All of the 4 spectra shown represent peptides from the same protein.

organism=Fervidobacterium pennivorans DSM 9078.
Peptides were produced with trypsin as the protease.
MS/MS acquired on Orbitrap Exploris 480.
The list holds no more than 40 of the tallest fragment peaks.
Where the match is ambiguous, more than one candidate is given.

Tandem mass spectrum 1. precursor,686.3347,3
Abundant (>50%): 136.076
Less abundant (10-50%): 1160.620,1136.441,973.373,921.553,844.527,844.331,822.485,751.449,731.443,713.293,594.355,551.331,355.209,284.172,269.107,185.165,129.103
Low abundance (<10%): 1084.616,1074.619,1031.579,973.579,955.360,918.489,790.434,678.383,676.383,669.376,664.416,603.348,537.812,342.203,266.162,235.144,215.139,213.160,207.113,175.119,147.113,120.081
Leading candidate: MHSIDEMEYVASLPVAHK
Estimated probability: 0.99
Fragment assignments: y1 at 147.113, y2 at 284.172, y3 at 355.209, y5 at 551.331, y6 at 664.416, y7 at 751.449, y8 at 822.485, y9 at 921.553, y10 at 1084.616, b2 at 269.107, b6 at 713.293, b7 at 844.331, b8 at 973.373, b9 at 1136.441, y1-H2O at 129.103, y2-H2O at 266.162, b8-H2O at 955.360, imm. Y at 136.076
Further peaks fit a co-eluting peptide: VIEIQNSISELK/2 at m/z 686.89, with b2 at 213.160, b3 at 342.203, y7 at 790.434, y8 at 918.489, y9 at 1031.579, y10 at 1160.620

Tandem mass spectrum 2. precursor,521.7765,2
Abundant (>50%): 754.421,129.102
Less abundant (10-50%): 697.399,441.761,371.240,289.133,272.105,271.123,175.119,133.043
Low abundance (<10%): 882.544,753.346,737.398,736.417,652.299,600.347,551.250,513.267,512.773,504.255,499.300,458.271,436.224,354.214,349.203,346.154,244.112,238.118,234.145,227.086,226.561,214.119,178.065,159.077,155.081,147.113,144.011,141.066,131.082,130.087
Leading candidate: C(cam)KGPTQPVR
Estimated probability: 0.99
Fragment assignments: y1 at 175.119, y3 at 371.240, y4 at 499.300, y5 at 600.347, y6 at 697.399, y6^2 at 349.203, y7 at 754.421, y8^2 at 441.761, b2 at 289.133, b3 at 346.154, y3-NH3 at 354.214, y7-H2O at 736.417, y7-NH3 at 737.398, b2-H2O at 271.123, b2-NH3 at 272.105, a1 at 133.043, precursor-H2O^2 at 512.773, precursor-NH3^2 at 513.267, int GP at 155.081

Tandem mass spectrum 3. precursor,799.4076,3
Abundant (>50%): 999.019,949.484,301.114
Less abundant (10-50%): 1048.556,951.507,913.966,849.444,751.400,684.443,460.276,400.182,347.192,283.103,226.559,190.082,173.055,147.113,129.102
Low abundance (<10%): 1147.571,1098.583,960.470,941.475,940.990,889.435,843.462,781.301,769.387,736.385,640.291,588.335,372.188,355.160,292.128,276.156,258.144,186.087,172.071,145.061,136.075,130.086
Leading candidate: DGQVVAEGRKEEFTVYQIAEK
Estimated probability: 0.99
Fragment assignments: y1 at 147.113, y2 at 276.156, y3 at 347.192, y4 at 460.276, y5 at 588.335, y6 at 751.400, y8 at 951.507, y9 at 1098.583, y14^2 at 849.444, y15^2 at 913.966, y16^2 at 949.484, y17^2 at 999.019, y18^2 at 1048.556, b2 at 173.055, b3 at 301.114, b4 at 400.182, y1-H2O at 129.102, y1-NH3 at 130.086, y2-H2O at 258.144, b3-H2O at 283.103, a2 at 145.061, a4 at 372.188, int GQ at 186.087, int YQ at 292.128, imm. Y at 136.075

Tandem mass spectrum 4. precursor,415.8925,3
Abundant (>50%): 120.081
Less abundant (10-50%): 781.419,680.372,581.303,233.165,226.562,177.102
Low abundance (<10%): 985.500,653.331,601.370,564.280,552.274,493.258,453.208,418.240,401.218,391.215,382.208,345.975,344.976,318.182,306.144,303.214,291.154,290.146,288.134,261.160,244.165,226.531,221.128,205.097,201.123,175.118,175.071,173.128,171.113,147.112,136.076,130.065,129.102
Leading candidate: FLGFTVYDRK
Estimated probability: 0.99
Fragment assignments: y1 at 147.112, y2 at 303.214, y3 at 418.240, y4 at 581.303, y4^2 at 291.154, y5 at 680.372, y6 at 781.419, y6^2 at 391.215, y8 at 985.500, y8^2 at 493.258, b2 at 261.160, b3 at 318.182, y1-H2O at 129.102, y3-NH3 at 401.218, y4-NH3 at 564.280, y6-H2O^2 at 382.208, a2 at 233.165, int LG at 171.113, int TV-CO at 173.128, int GF-CO at 177.102, int TV at 201.123, int GF at 205.097, int GFT-H2O at 288.134, int GFT at 306.144, imm. F at 120.081, imm. Y at 136.076

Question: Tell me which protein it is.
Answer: Monosaccharide ABC transporter ATP-binding protein, CUT2 family (Ferpe_1691, H9UE06).

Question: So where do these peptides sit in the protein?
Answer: MHSIDEMEYVASLPVAHK (149-166), DGQVVAEGRKEEFTVYQIAEK (236-256), FLGFTVYDRK (392-401), CKGPTQPVR (418-426).

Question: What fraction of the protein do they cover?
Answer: That is 58 of 534 residues, so 11%.